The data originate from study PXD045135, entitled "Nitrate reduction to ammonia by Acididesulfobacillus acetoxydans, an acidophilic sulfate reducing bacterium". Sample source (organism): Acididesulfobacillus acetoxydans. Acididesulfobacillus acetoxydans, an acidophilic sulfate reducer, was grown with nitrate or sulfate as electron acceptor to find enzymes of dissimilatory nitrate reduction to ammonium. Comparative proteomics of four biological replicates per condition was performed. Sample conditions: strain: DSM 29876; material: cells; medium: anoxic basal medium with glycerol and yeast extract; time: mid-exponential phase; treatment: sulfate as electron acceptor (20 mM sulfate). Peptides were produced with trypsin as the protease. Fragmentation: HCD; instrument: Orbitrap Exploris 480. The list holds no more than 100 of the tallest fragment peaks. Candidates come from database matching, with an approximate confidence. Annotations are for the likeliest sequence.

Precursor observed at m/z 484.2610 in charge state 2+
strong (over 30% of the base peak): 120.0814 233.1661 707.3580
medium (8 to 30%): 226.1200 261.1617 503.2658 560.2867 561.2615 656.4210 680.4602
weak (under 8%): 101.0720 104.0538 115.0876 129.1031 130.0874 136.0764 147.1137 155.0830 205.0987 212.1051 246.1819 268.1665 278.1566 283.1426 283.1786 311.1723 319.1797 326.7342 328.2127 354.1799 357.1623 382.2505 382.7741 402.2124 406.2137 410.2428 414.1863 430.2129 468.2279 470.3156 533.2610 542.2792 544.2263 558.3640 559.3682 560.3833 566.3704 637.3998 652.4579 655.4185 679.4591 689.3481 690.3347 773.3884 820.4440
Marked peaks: 147.1137 [y1+], 278.1566 [y2+], 406.2137 [y3+], 503.2658 [y4+], 560.2867 [y5+], 707.3580 [y6+], 354.1799 [y6++], 820.4440 [y7+], 261.1617 [b2+], 129.1031 [y1-H2O+], 130.0874 [y1-NH3+], 690.3347 [y6-NH3+], 402.2124 [y7-NH3++], 233.1661 [a2+], 155.0830 [int GP], 205.0987 [int FG], 226.1200 [int PQ], 283.1426 [int GPQ], 357.1623 [int PQM], 430.2129 [int FGPQ], 101.0720 [immonium Q], 104.0538 [immonium M], 120.0814 [immonium F]
Possible identities:
1. FIFGPQMK (confidence 0.99)
Modifications: none
Elemental formula: C47H70N10O10S
Calculated monoisotopic mass: 966.4997 Da
Explained intensity: 76%
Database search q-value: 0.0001
Source protein: DegT/DnrJ/EryC1/StrS aminotransferase family (DEACI_0259, A0A8S0VVJ4)
Position in protein: 32-39
Species: Acididesulfobacillus acetoxydans
Neutral mass: 966.507 Da
Residues the ladder does not order: none